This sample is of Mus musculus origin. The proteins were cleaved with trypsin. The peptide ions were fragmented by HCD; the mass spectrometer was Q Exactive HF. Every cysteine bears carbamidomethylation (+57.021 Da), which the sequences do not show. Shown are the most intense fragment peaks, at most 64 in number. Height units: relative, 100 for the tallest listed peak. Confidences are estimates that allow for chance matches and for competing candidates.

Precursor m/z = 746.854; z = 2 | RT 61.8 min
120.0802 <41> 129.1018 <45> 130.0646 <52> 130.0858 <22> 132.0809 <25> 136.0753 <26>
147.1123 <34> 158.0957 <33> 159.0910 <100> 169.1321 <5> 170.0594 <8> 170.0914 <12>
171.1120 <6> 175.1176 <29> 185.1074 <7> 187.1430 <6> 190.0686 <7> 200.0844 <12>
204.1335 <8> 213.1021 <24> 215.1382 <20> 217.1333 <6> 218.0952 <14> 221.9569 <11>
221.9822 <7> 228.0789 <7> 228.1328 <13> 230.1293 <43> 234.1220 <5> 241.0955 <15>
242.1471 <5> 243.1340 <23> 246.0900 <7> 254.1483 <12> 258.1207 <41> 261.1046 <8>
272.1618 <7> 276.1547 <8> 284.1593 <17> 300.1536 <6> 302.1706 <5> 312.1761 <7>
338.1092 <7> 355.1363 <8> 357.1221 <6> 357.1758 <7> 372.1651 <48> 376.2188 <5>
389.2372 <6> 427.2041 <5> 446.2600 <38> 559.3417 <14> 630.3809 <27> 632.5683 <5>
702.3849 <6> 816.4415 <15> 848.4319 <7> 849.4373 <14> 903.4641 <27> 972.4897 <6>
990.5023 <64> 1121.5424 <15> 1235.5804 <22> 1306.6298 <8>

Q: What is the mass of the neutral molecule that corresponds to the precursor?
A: 1491.693 Da, which is the difference m/z − 1.00728 multiplied by 2.

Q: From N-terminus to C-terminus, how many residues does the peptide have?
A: Number of residues: 14.

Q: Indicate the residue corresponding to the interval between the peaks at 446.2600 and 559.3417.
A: Peak-to-peak difference 113.0817; matches leucine or isoleucine (L/I), residue mass 113.0841.

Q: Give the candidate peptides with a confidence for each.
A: WANMSSADALGLEK, very strong

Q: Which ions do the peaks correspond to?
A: y1-H2O+ = 129.10, y1-NH3+ = 130.09, y1+ = 147.11, immonium W = 159.09, int LG = 171.11, int LE-CO = 215.14, int NM-CO = 218.10, a2+ = 230.13, int ALG = 242.15, int LE = 243.13, int NM = 246.09, b2+ = 258.12, y2+ = 276.15, int DAL = 300.15, b3-NH3+ = 355.14, int DALG = 357.18, b3+ = 372.17, y3+ = 389.24, y4+ = 446.26, y5+ = 559.34, y6+ = 630.38, y8+ = 816.44, y9+ = 903.46, y10-H2O+ = 972.49, y10+ = 990.50, y11+ = 1121.54, y12+ = 1235.58, y13+ = 1306.63

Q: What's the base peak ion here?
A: The peak at m/z 159.0910 is assigned to immonium W, which represents the immonium ion of tryptophan.

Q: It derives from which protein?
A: Protein Mis18-alpha (Mis18a, Q9CZJ6), residues 25 to 38.

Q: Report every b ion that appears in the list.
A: b2 and b3.